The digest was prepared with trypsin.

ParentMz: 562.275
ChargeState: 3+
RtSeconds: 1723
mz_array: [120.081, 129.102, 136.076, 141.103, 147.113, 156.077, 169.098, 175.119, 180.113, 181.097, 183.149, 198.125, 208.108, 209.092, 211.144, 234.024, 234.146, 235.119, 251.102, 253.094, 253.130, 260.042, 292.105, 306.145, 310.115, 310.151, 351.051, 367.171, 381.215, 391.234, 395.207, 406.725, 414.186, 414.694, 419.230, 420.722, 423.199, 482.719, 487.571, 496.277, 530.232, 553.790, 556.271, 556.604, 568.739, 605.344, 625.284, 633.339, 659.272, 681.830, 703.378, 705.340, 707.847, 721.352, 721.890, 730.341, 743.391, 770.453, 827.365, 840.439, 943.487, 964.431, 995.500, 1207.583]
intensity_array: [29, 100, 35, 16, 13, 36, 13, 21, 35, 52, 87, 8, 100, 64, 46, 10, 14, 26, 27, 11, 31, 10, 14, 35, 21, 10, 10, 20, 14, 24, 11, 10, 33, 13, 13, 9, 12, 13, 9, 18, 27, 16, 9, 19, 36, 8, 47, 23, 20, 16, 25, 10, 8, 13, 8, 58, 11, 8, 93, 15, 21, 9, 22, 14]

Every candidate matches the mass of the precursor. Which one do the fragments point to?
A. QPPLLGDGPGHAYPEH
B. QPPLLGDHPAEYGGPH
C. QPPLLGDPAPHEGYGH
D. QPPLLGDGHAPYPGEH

B fits best. b and y ion matches: 7 for A, 14 for B, 7 for C and 7 for D.

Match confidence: 99%
Annotation:
mz,ion
156.077,y1
253.130,y2
310.151,y3
367.171,y4
530.232,y5
659.272,y6
827.365,y8
414.186,y8^2
964.431,y9
482.719,y9^2
568.739,y11^2
625.284,y12^2
681.830,y13^2
730.341,y14^2
235.119,y2-H2O
721.352,y14-H2O^2
208.108,b2-H2O
209.092,b2-NH3
306.145,b3-NH3
419.230,b4-NH3
703.378,b7-H2O
840.439,b8-H2O
420.722,b8-H2O^2
707.847,b14-H2O^2
198.125,a2
556.271,precursor-H2O^3
556.604,precursor-NH3^3
141.103,internal PA-CO
169.098,internal PA
183.149,internal PL-CO
211.144,internal PL
253.094,internal DH
310.115,internal GDH
423.199,internal LGDH
496.277,internal PLLGD
633.339,internal PLLGDH
136.076,immonium Y